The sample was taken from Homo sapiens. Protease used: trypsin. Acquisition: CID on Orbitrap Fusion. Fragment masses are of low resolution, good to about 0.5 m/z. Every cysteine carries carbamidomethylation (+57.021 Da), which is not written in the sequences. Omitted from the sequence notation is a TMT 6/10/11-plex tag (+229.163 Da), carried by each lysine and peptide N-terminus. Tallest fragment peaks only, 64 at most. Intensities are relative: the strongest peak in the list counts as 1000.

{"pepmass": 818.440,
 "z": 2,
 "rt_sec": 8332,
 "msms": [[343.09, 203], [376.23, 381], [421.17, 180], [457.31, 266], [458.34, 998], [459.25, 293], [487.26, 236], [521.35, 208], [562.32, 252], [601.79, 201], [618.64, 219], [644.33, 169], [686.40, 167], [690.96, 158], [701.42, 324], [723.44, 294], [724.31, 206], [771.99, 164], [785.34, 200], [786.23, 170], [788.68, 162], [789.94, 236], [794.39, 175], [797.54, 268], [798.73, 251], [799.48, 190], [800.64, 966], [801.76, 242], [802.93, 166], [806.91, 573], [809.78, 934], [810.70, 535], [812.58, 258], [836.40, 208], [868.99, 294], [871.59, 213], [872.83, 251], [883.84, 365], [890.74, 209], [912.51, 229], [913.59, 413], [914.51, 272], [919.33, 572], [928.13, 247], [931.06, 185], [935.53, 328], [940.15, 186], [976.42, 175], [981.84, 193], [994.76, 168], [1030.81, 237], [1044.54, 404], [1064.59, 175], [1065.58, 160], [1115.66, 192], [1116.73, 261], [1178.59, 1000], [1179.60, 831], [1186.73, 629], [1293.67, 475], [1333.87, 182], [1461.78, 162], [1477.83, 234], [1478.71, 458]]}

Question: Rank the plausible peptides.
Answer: IDNEVLMAAFQR (0.99)

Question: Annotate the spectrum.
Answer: 1178.59 (y10), 458.34 (b2), 800.64 (b5), 809.78 (precursor-H2O++), 1179.60 (y10 isotope), 1186.73 (b9), 1293.67 (y11), 913.59 (b6), 1044.54 (b7), 935.53 (y8), 701.42 (b4), 723.44 (y6), 459.25 (b2 isotope), 914.51 (b6 isotope), 801.76 (b5 isotope), 521.35 (y4), 836.40 (y7), 1115.66 (b8), 1333.87 (b10), 1064.59 (y9), 1461.78 (b11)

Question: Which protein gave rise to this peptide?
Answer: Protein mono-ADP-ribosyltransferase PARP9 (PARP9, Q8IXQ6), residues 674 to 685.

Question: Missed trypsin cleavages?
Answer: No, none.